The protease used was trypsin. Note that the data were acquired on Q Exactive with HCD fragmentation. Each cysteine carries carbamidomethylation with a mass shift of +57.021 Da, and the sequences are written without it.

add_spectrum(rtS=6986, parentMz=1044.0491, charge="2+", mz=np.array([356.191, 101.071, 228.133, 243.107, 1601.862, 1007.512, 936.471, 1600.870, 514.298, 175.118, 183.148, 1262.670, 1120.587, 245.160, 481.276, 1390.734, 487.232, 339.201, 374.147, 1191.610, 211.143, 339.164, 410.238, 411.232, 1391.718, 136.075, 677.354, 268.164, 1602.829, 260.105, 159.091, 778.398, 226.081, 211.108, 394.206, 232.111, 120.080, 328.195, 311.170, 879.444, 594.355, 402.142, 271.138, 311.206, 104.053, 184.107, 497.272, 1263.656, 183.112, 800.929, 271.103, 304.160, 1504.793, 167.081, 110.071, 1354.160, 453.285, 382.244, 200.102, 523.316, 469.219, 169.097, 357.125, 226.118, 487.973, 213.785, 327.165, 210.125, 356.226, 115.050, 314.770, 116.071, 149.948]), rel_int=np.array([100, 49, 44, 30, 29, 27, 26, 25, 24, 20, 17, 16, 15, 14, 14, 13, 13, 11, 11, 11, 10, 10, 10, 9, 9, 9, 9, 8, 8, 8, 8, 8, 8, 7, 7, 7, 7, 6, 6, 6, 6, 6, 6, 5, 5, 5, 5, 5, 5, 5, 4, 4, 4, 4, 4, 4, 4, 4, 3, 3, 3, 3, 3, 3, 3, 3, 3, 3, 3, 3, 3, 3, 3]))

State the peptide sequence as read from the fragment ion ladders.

Since the precursor at m/z 1044.0491 has charge 2+, its neutral mass is 2086.084 Da.

With water plus a proton (19.018) as the starting point, the y ladder from the C-terminus reads:
y1 175.118: +156.100 = R
y2 304.160: +129.042 = E
y4 514.298: +210.138 = a mass that would fit L/I + P
y5 677.354: +163.056 = Y
y6 778.398: +101.044 = T
y7 879.444: +101.046 = T
y8 936.471: +57.027 = G
y9 1007.512: +71.041 = A
y10 1120.587: +113.075 = L/I
y12 1262.670: +142.083 = maybe A + A
y? 1390.734: +128.064 = a mass that would fit Q, or A + G
y? 1600.870: +210.136 = a mass that would fit L/I + P
Beyond the last y ion, up to the whole peptide (MH+): 486.22 = an unassigned stretch

b-ion ladder, read starting at the N-terminus, from a single proton (1.007):
b2 228.133: +227.126 = a mass that would fit A + R, or L/I + N, or Q + V
b3 356.191: +128.058 = Q
b4 487.232: +131.041 = M

Putting the steps together: [227.126]QM[210.136][128.064][142.083]LAGTTY[210.138]ER. This is not a full sequence. Each L may be isoleucine.

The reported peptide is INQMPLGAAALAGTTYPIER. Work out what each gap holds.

227.126: IN, 227.127 by calculation
210.136: PL, 210.137 by calculation
128.064: GA, 128.059 by calculation
142.083: AA, 142.074 by calculation
210.138: PI, 210.137 by calculation
The whole peptide comes to 2086.088 Da, against 2086.084 measured.

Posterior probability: 0.99
Matched peaks: 101.071 -> immonium Q; 104.053 -> immonium M; 136.075 -> immonium Y; 175.118 -> y1; 183.148 -> int(PL-CO); 200.102 -> int(GAA); 210.125 -> b2-H2O; 211.108 -> b2-NH3; 211.143 -> int(PL); 228.133 -> b2; 232.111 -> int(QM-CO); 243.107 -> int(NQ); 260.105 -> int(QM); 268.164 -> int(PLG); 271.138 -> int(GAAA); 304.160 -> y2; 328.195 -> a3; 339.164 -> b3-NH3; 339.201 -> int(PLGA); 356.191 -> b3; 374.147 -> int(NQM); 410.238 -> int(PLGAA); 469.219 -> b4-H2O; 481.276 -> int(PLGAAA); 487.232 -> b4; 497.272 -> y4-NH3; 514.298 -> y4; 677.354 -> y5; 778.398 -> y6; 800.929 -> y16²⁺; 879.444 -> y7; 936.471 -> y8; 1007.512 -> y9; 1120.587 -> y10; 1191.610 -> b13-NH3; 1262.670 -> y12; 1390.734 -> y14; 1600.870 -> y16; 1601.862 -> y16 13C